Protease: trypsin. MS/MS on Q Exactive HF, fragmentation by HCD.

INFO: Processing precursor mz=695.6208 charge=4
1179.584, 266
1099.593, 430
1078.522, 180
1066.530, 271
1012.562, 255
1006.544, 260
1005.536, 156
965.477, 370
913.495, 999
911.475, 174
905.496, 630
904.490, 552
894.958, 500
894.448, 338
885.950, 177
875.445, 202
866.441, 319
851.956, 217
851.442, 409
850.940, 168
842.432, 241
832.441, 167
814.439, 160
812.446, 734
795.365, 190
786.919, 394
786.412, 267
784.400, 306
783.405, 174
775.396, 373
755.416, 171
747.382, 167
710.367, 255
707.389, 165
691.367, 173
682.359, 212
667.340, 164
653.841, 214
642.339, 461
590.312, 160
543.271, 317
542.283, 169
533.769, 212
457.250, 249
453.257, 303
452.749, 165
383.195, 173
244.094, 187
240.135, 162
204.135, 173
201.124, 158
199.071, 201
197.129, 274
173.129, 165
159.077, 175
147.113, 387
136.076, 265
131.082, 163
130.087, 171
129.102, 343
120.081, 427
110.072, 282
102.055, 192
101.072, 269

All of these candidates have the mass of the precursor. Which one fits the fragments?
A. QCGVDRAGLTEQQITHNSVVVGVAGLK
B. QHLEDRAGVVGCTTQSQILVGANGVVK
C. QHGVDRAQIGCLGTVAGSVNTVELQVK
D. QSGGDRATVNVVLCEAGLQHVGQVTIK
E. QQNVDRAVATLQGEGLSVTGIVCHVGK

The answer is E, QQNVDRAVATLQGEGLSVTGIVCHVGK. b and y ions matched to peaks: 1 for A, 2 for B, 2 for C, 3 for D and 13 for E.

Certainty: 0.99
Fragment matches: a1 at 101.072 | immonium E at 102.055 | immonium H at 110.072 | y1-H2O at 129.102 | y1-NH3 at 130.087 | int(TG-CO) at 131.082 | y1 at 147.113 | int(TG) at 159.077 | int(LS-CO) at 173.129 | int(LS) at 201.124 | y2 at 204.135 | int(GEG) at 244.094 | y9²⁺ at 457.250 | b10-NH3²⁺ at 533.769 | b10²⁺ at 542.283 | y5 at 543.271 | b11-NH3²⁺ at 590.312 | y6 at 642.339 | b12-H2O²⁺ at 653.841 | b13-H2O²⁺ at 682.359 | b13²⁺ at 691.367 | b15-H2O²⁺ at 775.396 | y16-H2O²⁺ at 783.405 | b15²⁺ at 784.400 | y8 at 812.446 | b17-H2O²⁺ at 875.445 | b8-NH3 at 894.448 | b8 at 911.475 | y9 at 913.495 | b9-NH3 at 965.477 | y10 at 1012.562 | b10-NH3 at 1066.530 | y11 at 1099.593